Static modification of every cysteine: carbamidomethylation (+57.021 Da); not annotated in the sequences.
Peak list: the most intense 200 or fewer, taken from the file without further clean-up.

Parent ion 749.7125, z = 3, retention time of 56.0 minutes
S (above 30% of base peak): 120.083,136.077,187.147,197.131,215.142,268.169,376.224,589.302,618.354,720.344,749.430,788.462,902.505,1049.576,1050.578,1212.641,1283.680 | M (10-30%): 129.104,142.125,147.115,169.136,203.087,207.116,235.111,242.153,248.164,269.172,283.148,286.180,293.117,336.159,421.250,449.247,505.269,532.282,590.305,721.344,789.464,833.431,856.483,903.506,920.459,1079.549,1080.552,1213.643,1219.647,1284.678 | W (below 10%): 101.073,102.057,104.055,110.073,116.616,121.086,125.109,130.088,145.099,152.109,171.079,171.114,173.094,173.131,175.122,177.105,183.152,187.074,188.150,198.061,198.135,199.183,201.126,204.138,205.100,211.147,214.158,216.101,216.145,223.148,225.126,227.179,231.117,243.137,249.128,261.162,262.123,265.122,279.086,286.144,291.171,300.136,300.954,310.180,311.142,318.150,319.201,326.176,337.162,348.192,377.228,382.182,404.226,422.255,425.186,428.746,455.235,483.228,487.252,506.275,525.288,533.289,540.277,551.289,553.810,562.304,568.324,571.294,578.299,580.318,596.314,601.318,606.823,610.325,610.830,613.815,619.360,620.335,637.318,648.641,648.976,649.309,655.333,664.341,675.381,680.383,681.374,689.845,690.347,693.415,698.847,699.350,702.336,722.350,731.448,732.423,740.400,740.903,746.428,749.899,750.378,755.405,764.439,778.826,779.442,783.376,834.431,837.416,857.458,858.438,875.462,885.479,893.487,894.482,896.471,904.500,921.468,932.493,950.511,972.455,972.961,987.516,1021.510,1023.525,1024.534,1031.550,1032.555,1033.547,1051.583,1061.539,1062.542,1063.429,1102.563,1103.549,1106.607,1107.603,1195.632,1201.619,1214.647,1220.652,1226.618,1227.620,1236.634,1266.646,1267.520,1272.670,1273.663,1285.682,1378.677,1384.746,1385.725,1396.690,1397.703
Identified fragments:
102.057: a(1)
104.055: immonium M
110.073: immonium H
120.083: immonium F
121.086: immonium F isotope
129.104: y(1)-H2O
130.088: y(1)-NH3
147.115: y(1)
204.138: y(2)
215.142: a(2)
216.145: a(2) isotope
225.126: b(2)-H2O
243.137: b(2)
286.144: y(7)-H2O 2+
291.171: y(3)
318.150: FTS-H2O internal
336.159: FTS internal
337.162: FTS internal isotope
348.192: y(4)
532.282: y(6)
533.289: y(6) isotope
540.277: b(10) 2+
562.304: b(5)-H2O
571.294: y(7)-H2O
580.318: b(5)
589.302: y(7)
590.305: y(7) isotope
613.815: b(11) 2+
655.333: b(12)-H2O 2+
664.341: b(12) 2+
675.381: b(6)-H2O
698.847: b(13)-H2O 2+
699.350: b(13)-H2O 2+ isotope
702.336: y(8)-H2O
720.344: y(8)
721.344: y(8) isotope
722.350: y(8) 2nd isotope
746.428: b(7)-H2O
755.405: b(14)-H2O 2+
764.439: b(7)
833.431: y(9)
834.431: y(9) isotope
858.438: b(16) 2+
875.462: b(8)-H2O
893.487: b(8)
894.482: b(8) isotope
920.459: y(10)
921.468: y(10) isotope
932.493: b(9)-H2O
950.511: b(9)
1021.510: y(11)
1061.539: b(10)-H2O
1062.542: b(10)-H2O isotope
1079.549: b(10)
1080.552: b(10) isotope
1226.618: b(11)
1227.620: b(11) isotope
1396.690: b(13)-H2O
1397.703: b(13)-H2O isotope
Sequences that fit:
1. EISLHIAEGEFTSIMGPSGSGK (prob. 99%)
Modifications: none; Calculated mass: 2246.0889 Da; Error: +11.9 ppm; Share of listed intensity explained: 30%; Bonds covered: 16 of 21; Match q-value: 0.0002; Source protein: ABC transporter ATP-binding protein (RAK27_02260, A0AAW9JYS4)
Apparently also in the isolation window: LTAYFNGLLEGATK, 2+, precursor 749.41. Ions: y(2) 248.164, b(3) 286.180, y(3) 319.201, y(4) 376.224, b(4) 449.247, y(5) 505.269, b(5) 596.314, y(6) 618.354, y(8) 788.462, y(9) 902.505, y(10) 1049.576, y(11) 1212.641, y(12) 1283.680

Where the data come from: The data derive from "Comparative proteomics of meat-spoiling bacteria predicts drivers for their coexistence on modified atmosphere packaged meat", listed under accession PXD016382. Recorded for this sample: material: bacterial cells; medium: meat simulation medium; time: exponential growth phase. Enzymatic digestion was performed using trypsin. Tandem mass spectra were obtained on Q Exactive HF-X by means of HCD fragmentation.